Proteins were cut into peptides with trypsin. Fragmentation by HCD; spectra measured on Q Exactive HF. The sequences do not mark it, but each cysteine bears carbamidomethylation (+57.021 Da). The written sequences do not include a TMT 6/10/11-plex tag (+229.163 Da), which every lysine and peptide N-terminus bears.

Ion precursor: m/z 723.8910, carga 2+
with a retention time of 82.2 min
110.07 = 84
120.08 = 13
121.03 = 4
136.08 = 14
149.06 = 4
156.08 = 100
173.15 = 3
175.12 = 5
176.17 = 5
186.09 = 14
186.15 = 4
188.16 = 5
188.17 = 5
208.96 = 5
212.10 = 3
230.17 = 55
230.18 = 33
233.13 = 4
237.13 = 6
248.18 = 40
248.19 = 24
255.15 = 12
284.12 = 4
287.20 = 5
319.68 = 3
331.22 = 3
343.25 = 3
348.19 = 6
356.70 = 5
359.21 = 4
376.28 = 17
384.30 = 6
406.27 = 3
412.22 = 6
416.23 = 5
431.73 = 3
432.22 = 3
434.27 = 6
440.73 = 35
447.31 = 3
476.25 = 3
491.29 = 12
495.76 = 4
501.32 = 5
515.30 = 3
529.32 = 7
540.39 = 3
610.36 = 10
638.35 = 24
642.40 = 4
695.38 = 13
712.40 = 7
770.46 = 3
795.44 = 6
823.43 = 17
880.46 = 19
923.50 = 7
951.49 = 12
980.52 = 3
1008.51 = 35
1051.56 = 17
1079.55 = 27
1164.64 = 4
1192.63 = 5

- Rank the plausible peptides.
  GFGFGQGAGALVH (high)

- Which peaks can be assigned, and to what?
  156.08: y(1); 255.15: y(2); 434.27: b(2); 491.29: b(3); 638.35: b(4); 695.38: b(5); 823.43: b(6); 880.46: b(7); 951.49: b(8); 1008.51: b(9); 1079.55: b(10); 1192.63: b(11); 237.13: y(2)-H2O; 406.27: a(2); 610.36: a(4); 795.44: a(6); 923.50: a(8); 980.52: a(9); 1051.56: a(10); 1164.64: a(11); 186.09: int GQ; 110.07: H immonium; 120.08: F immonium; 230.17: intact tag

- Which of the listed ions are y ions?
  y1 and y2.

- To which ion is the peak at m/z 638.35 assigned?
  At m/z 638.35: b(4), corresponding to the first 4 residues (GFGF), charge 1+.

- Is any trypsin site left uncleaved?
  Count: 0.

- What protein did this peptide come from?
  Cysteine and glycine-rich protein 1 (CSRP1, P21291), residues 179 to 191.